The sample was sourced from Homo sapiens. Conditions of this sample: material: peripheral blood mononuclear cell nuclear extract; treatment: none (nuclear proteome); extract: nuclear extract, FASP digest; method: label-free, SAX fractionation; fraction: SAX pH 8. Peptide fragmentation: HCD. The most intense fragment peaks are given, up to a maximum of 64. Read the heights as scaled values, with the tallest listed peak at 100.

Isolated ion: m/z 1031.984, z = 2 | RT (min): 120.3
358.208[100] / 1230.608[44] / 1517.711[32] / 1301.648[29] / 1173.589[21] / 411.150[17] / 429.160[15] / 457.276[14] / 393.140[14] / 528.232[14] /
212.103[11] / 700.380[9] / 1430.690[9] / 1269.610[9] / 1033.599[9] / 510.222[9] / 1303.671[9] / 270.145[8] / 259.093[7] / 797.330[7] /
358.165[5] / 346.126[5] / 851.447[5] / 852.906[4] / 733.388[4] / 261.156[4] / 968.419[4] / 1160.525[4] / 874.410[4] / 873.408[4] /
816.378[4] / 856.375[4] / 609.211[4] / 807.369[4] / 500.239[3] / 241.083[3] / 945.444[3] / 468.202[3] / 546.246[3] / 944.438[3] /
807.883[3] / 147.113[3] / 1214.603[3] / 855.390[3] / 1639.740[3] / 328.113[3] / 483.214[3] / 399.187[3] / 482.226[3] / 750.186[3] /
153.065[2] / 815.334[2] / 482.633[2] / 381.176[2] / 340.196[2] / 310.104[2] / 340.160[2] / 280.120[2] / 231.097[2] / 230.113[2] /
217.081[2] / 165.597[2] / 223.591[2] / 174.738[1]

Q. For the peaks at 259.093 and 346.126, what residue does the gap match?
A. Taking the difference yields 87.033, in agreement with serine (S), residue mass 87.032.

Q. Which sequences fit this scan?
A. EESTVSEAGPNQTFEVPNK (confidence 99%)

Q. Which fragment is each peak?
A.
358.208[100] y3 / 1230.608[44] y11 / 1517.711[32] y14 / 1301.648[29] y12 / 1173.589[21] y10 / 411.150[17] unknown / 429.160[15] b4-H2O / 457.276[14] y4 / 393.140[14] unknown / 528.232[14] b5-H2O /
212.103[11] int(PN) / 700.380[9] unknown / 1430.690[9] y13 / 1269.610[9] unknown / 1033.599[9] unknown / 510.222[9] unknown / 1303.671[9] unknown / 270.145[8] unknown / 259.093[7] b2 / 797.330[7] unknown /
358.165[5] unknown / 346.126[5] b3 / 851.447[5] unknown / 852.906[4] unknown / 733.388[4] y6 / 261.156[4] y2 / 968.419[4] unknown / 1160.525[4] unknown / 874.410[4] unknown / 873.408[4] unknown /
816.378[4] unknown / 856.375[4] unknown / 609.211[4] unknown / 807.369[4] unknown / 500.239[3] unknown / 241.083[3] b2-H2O / 945.444[3] unknown / 468.202[3] unknown / 546.246[3] unknown / 944.438[3] unknown /
807.883[3] unknown / 147.113[3] y1 / 1214.603[3] unknown / 855.390[3] unknown / 1639.740[3] unknown / 328.113[3] b3-H2O / 483.214[3] unknown / 399.187[3] unknown / 482.226[3] unknown / 750.186[3] unknown /
153.065[2] unknown / 815.334[2] b8-H2O / 482.633[2] unknown / 381.176[2] unknown / 340.196[2] y3-H2O / 310.104[2] unknown / 340.160[2] int(PNQ) / 280.120[2] unknown / 231.097[2] a2 / 230.113[2] int(QT) /
217.081[2] int(ES) / 165.597[2] unknown / 223.591[2] unknown / 174.738[1] unknown

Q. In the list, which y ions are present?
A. y1, y2, y3, y4, y6, y10, y11, y12, y13 and y14.